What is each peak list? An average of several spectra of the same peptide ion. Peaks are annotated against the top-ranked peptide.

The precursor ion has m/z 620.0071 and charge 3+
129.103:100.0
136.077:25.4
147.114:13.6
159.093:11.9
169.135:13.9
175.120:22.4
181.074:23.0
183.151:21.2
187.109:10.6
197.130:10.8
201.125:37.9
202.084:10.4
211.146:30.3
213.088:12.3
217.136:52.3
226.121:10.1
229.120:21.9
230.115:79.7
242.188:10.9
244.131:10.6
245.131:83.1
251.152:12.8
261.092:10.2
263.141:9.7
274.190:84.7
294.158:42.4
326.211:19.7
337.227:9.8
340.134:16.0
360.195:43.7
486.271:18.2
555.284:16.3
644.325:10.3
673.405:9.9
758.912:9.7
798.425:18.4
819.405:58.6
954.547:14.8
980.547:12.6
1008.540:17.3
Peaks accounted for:
* 175.120 = y1
* 274.190 = y2
* 486.271 = y4
* 819.405 = y7
* 758.912 = y13 2+
* 229.120 = b2
* 201.125 = a2
Call: DLLKNVDLKGFEPDVR, 0.90
Modified residues: none; Formula: C83H136N22O26; Protein match: Protein SopA (sopA, P62556); Species: Escherichia coli

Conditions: Taxonomy: Escherichia coli. The data were collected using HCD fragmentation.